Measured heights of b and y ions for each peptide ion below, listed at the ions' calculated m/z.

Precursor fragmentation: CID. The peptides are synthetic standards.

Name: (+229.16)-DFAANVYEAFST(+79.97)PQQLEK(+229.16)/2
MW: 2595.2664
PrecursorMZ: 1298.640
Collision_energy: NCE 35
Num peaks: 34
376.276 8 y1
492.266 4 b2
505.318 6 y2
563.303 5 b3
618.402 7 y3
634.340 11 b4
729.366 3 y10(2+)
746.461 6 y4
748.383 14 b5
793.887 1 y11(2+)
847.451 27 b6
874.520 4 y5
875.419 3 y12(2+)
924.953 9 y13(2+)
971.572 100 y6
1010.514 15 b7
1017.493 2 y15(2+)
1053.011 5 y16(2+)
1126.546 7 y17(2+)
1139.557 31 b8
1152.586 4 y7
1210.594 29 b9
1239.618 16 y8
1357.663 32 b10
1386.687 9 y9
1444.695 7 b11
1457.724 9 y10
1586.766 1 y11
1625.709 2 b12
1749.830 6 y12
1848.898 1 y13
1850.820 2 b14
1962.941 2 y14
1978.879 1 b15

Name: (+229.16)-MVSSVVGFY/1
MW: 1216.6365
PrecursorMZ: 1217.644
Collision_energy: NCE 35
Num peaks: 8
361.211 6 b1
460.279 18 b2
547.311 21 b3
634.343 53 b4
733.412 95 b5
832.480 100 b6
889.501 85 b7
1036.570 89 b8

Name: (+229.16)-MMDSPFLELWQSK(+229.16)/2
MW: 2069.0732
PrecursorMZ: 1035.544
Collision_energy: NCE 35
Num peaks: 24
361.211 13 b1
376.276 8 y1
463.308 10 y2
492.251 12 b2
591.366 16 y3
607.278 100 b3
694.310 22 b4
777.446 27 y4
789.922 2 y11(2+)
890.530 27 y5
938.431 17 b6
1019.572 4 y6
1051.515 3 b7
1132.656 8 y7
1180.558 24 b8
1279.725 1 y8
1293.642 19 b9
1376.778 30 y9
1463.810 89 y10
1479.721 7 b10
1578.837 8 y11
1607.780 9 b11
1694.812 5 b12
1709.877 7 y12

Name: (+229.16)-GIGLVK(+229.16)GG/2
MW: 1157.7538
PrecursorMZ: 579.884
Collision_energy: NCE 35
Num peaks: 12
287.192 33 b1
400.276 34 b2
457.297 25 b3
490.319 46 y3
513.857 100 b6(2+)
542.368 41 b7(2+)
570.381 42 b4
589.387 30 y4
669.450 36 b5
702.471 14 y5
759.493 79 y6
872.577 22 y7

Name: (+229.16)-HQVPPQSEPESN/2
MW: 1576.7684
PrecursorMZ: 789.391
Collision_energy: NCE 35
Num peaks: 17
367.229 1 b1
446.188 27 y4
495.288 12 b2
566.801 10 b8(2+)
575.231 2 y5
594.356 100 b3
615.327 1 b9(2+)
662.263 2 y6
679.849 10 b10(2+)
691.409 3 b4
723.365 10 b11(2+)
887.374 2 y8
916.520 9 b6
984.427 86 y9
1003.552 4 b7
1083.495 3 y10
1132.595 60 b8